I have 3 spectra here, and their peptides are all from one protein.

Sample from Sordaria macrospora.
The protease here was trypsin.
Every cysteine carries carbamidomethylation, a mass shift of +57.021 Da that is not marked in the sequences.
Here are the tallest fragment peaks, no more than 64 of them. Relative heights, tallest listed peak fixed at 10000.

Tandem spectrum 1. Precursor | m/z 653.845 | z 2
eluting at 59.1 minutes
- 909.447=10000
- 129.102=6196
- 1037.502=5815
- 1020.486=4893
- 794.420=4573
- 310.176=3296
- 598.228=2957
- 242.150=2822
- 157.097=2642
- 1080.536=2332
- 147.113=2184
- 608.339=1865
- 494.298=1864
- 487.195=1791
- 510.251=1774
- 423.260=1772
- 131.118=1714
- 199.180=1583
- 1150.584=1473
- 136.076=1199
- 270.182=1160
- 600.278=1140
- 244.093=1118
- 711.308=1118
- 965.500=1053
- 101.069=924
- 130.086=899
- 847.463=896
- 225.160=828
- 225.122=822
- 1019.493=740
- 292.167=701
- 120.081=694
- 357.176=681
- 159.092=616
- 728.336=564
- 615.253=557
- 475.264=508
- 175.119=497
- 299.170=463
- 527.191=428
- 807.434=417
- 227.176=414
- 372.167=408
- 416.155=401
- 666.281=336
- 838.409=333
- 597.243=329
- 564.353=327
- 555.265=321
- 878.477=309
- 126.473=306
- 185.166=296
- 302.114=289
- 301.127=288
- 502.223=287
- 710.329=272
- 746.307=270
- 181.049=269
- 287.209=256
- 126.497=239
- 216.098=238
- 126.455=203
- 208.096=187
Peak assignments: 147.11 y1+ +K | 310.18 y2+ +Y | 423.26 y3+ +L | 494.30 y4+ +A | 608.34 y5+ +N | 794.42 y6+ +W | 909.45 y7+ +D | 1037.50 y8+ +Q | 1150.58 y9+ +I | 157.10 b2+ +GV | 270.18 b3+ +I | 130.09 y1-NH3+ | 292.17 y2-H2O+ | 1019.49 y8-H2O+ | 1020.49 y8-NH3+ | 510.25 y8-H2O++ | 129.10 a2+ | 216.10 internal QD-CO | 242.15 internal IQ | 244.09 internal QD | 299.17 internal NAL | 301.13 internal WN | 302.11 internal DW | 357.18 internal IQD | 372.17 internal WNA | 416.16 internal DWN | 487.20 internal DWNA | 101.07 immonium Q | 136.08 immonium Y | 159.09 immonium W
Proposed peptides:
  GVIQDWNALYK, 99%

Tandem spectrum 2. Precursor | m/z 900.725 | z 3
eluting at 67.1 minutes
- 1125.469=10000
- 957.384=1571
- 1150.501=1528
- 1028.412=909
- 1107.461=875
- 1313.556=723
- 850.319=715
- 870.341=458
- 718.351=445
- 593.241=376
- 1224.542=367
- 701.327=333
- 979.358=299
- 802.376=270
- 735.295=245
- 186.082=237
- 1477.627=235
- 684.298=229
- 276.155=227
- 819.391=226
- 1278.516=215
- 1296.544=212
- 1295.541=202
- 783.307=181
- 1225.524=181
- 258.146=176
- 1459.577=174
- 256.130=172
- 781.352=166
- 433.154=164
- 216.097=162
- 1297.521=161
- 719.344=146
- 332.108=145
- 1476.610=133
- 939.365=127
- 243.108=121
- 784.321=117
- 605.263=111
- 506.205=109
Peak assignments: 276.16 y2+ +EK | 506.21 y4+ +DD | 593.24 y5+ +S | 783.31 y6+ +W(+3.99) | 870.34 y7+ +S | 957.38 y8+ +S | 1028.41 y9+ +A | 1125.47 y10+ +P | 1224.54 y11+ +V | 243.11 b3+ +NAG | 605.26 b6+ +FTN | 718.35 b7+ +I | 819.39 b8+ +T | 1150.50 b11+ +SED | 1313.56 b12+ +Y | 1476.61 b13+ +Y | 258.15 y2-H2O+ | 939.37 y8-H2O+ | 1107.46 y10-H2O+ | 701.33 b7-NH3+ | 802.38 b8-NH3+ | 1295.54 b12-H2O+ | 1296.54 b12-NH3+ | 1459.58 b13-NH3+ | 216.10 internal TN | 256.13 internal PAS | 332.11 internal SED | 433.15 internal TSED
Proposed peptides:
  NAGFTNITSEDYYVPASSW(+3.99)SDDEK, 90%

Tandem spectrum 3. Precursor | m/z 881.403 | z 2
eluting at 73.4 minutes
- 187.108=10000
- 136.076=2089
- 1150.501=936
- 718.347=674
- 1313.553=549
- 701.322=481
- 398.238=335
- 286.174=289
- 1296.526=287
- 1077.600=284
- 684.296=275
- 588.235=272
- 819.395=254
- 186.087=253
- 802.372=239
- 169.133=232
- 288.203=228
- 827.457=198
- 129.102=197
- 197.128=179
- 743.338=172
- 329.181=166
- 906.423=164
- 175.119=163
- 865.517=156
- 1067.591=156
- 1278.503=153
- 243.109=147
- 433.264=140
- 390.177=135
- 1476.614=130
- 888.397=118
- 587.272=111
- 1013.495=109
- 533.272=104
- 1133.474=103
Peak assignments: 187.11 y2+ +PA | 286.17 y3+ +V | 186.09 b2+ +NA | 243.11 b3+ +G | 390.18 b4+ +F | 718.35 b7+ +TNI | 819.40 b8+ +T | 906.42 b9+ +S | 1150.50 b11+ +ED | 1313.55 b12+ +Y | 1476.61 b13+ +Y | 588.24 b6-NH3+ | 701.32 b7-NH3+ | 802.37 b8-NH3+ | 1133.47 b11-NH3+ | 1296.53 b12-NH3+ | 169.13 internal VP-CO | 197.13 internal VP | 329.18 internal TNI | 136.08 immonium Y
Proposed peptides:
  NAGFTNITSEDYYVPA, 99%

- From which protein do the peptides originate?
  S-adenosyl-L-methionine-dependent methyltransferase (SMACR_09155, A0A8S8ZG61).

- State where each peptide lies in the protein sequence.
  GVIQDWNALYK (206-216), NAGFTNITSEDYYVPA (282-297), NAGFTNITSEDYYVPASSWSDDEK (282-305).

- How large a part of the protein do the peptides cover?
  35/373 residues (9%).